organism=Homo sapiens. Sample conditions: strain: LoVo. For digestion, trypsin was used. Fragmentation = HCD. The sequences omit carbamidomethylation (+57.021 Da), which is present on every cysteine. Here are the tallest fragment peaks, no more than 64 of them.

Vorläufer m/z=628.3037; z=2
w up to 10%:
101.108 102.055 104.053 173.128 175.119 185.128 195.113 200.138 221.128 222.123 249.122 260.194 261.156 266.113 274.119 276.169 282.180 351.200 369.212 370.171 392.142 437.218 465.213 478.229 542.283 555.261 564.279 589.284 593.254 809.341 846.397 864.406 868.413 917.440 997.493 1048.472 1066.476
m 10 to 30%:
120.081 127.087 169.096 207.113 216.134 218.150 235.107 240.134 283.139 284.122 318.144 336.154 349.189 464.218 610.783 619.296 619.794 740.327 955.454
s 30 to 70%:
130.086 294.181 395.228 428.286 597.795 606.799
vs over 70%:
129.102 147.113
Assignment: (carb)-EKSKFDEMAK
ID confidence: 99%
Matched intensity: 48%
Source protein: High mobility group protein B3 (HMGB3, O15347)
Species: Homo sapiens
Measured neutral mass: 1254.593 Da
Order taken from the database: none
Peak annotations:
mz,ion
101.108,immonium K
102.055,immonium E
104.053,immonium M
120.081,immonium F
129.102,y1-18
130.086,y1-17
147.113,y1
200.138,y2-18
218.150,y2
283.139,b2-18
284.122,b2-17
349.189,y3
370.171,b3-18
392.142,internal FDE
478.229,y4
542.283,y9^2
555.261,b9^2
593.254,y5
619.296,parent-18^2
619.794,parent-17^2
740.327,y6
868.413,y7
955.454,y8